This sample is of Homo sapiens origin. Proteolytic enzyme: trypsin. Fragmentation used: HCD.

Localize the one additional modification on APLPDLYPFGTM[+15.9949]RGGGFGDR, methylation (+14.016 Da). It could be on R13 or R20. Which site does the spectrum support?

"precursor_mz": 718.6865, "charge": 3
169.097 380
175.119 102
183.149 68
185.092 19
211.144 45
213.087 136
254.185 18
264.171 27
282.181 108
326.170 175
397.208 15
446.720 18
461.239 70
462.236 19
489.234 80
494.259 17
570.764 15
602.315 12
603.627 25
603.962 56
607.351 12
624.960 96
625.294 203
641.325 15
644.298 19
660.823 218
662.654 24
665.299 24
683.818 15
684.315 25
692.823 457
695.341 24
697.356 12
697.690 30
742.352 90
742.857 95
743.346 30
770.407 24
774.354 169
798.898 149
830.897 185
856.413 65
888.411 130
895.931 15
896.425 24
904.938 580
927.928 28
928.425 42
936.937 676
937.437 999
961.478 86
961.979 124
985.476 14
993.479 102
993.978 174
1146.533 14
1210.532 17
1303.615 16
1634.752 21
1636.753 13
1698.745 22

Site: R13. Peptide: APLPDLYPFGTM[+15.9949]R[+14.0157]GGGFGDR. Localization to R13 is in line with y1 at 175.119 and y7 at 665.299; localization to R20 is not.

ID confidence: confident
Fragment matches: 169.097: b2 | 175.119: y1 | 254.185: a3 | 264.171: b3-H2O | 282.181: b3 | 326.170: internal LPD | 489.234: internal PDLY | 494.259: b5 | 570.764: y11++ | 624.960: y17+++ | 625.294: y17+++ isotope | 644.298: y12++ | 660.823: y13-CH4SO++ | 662.654: y18+++ | 665.299: y7 | 683.818: y13-H2O++ | 684.315: y13-NH3++ | 692.823: y13++ | 697.356: p-CH4SO+++ | 742.352: y14-CH4SO++ | 742.857: y14-CH4SO++ isotope | 770.407: b7 | 774.354: y14++ | 856.413: y16-CH4SO++ | 888.411: y16++ | 895.931: b17-NH3++ | 896.425: b17-NH3++ isotope | 904.938: y17-CH4SO++ | 927.928: y17-H2O++ | 928.425: y17-NH3++ | 936.937: y17++ | 937.437: y17++ isotope | 961.478: y18-CH4SO++ | 961.979: y18-CH4SO++ isotope | 993.479: y18++ | 993.978: y18++ isotope